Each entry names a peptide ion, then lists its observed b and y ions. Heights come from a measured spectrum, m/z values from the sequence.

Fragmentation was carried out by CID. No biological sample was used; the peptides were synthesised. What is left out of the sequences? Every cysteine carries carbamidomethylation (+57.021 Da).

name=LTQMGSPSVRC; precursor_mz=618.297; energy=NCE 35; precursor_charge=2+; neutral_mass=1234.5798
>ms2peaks
179.048;0.030 y1
215.139;0.050 b2
309.655;0.040 y5^2+
335.150;0.270 y2
343.198;0.170 b3
381.682;0.010 y7^2+
434.218;0.120 y3
447.202;0.020 y8^2+
474.238;0.260 b4
511.231;0.610 y9^2+
521.250;0.190 y4
529.277;0.120 b10^2+
531.260;0.180 b5
561.755;0.070 y10^2+
705.335;0.340 y6
762.356;1.000 y7
802.376;0.020 b8
893.397;0.540 y8
901.445;0.070 b9
1021.455;0.070 y9
1057.546;0.170 b10
1122.503;0.080 y10

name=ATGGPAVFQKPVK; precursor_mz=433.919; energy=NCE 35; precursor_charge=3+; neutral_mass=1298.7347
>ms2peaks
173.092;0.060 b2
507.311;0.030 y9^2+
535.821;0.050 y10^2+
564.332;1.000 y11^2+
614.856;0.040 y12^2+

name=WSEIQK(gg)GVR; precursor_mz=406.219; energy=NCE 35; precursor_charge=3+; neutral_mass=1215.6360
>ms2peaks
175.119;0.160 y1
274.187;0.220 y2
287.177;0.750 y4^2+
331.209;1.000 y3
351.206;0.240 y5^2+
407.748;0.040 y6^2+
443.725;0.100 b6^2+
472.270;0.320 y7^2+
516.245;0.730 b4
521.769;0.040 b8^2+
573.347;0.310 y4
644.304;0.100 b5
701.405;0.050 y5
814.489;0.010 y6

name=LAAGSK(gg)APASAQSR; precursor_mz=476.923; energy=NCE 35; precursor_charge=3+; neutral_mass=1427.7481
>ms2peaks
185.128;0.100 b2
256.166;0.030 b3
274.643;0.010 y5^2+
313.187;0.010 b4
357.201;0.030 b7^2+
358.688;0.190 y7^2+
390.210;0.030 y3
394.206;0.040 y8^2+
400.219;0.020 b5
405.727;0.010 b8^2+
441.246;0.050 b9^2+
461.247;0.070 y4
484.762;0.030 b10^2+
515.275;0.050 y9^2+
548.279;0.090 y5
558.791;0.070 y10^2+
587.302;0.170 y11^2+
619.316;0.020 y6
622.821;1.000 y12^2+
642.357;0.020 b6
658.339;0.140 y13^2+
713.394;0.070 b7
716.369;0.070 y7
787.406;0.010 y8